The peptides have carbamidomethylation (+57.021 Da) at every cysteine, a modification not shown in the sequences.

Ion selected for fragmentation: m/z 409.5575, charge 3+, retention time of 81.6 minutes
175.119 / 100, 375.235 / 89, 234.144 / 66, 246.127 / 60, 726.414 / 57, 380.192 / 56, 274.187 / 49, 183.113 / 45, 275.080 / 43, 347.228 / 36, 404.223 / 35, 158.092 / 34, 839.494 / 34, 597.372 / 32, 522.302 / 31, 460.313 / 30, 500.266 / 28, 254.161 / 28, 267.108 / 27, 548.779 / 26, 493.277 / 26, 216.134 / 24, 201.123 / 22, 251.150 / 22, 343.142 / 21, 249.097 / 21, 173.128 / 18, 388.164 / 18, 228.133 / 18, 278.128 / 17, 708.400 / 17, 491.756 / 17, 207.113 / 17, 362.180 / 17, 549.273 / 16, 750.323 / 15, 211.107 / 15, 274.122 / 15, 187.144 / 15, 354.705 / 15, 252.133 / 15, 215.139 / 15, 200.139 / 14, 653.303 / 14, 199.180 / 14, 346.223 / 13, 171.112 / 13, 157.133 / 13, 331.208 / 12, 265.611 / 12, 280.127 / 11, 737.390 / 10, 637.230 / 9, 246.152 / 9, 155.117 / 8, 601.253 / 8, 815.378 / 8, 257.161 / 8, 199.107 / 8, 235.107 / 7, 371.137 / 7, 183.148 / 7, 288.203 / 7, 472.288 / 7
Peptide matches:
1. LNCIEHLLSK (99%)
Share of listed intensity explained: 37% | Bond coverage: 7 of 9 | Species: Ruegeria pomeroyi | Precursor neutral mass: 1225.651 Da
Fragment assignments:
234.144: y2
347.228: y3
460.313: y4
597.372: y5
726.414: y6
839.494: y7
500.266: y8++
228.133: b2
388.164: b3
216.134: y2-H2O
708.400: y6-H2O
354.705: y6-H2O++
491.756: y8-NH3++
548.779: y9-NH3++
211.107: b2-NH3
371.137: b3-NH3
750.323: b6-NH3
200.139: a2
362.180: internal IEH-H2O
380.192: internal IEH
493.277: internal IEHL

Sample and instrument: The study's record names Alteromonas macleodii and Ruegeria pomeroyi DSS-3. Conditions of this sample: strain: DSS-3; material: cells; medium: acetate. The enzyme used for digestion was trypsin. MS instrument: Orbitrap Fusion.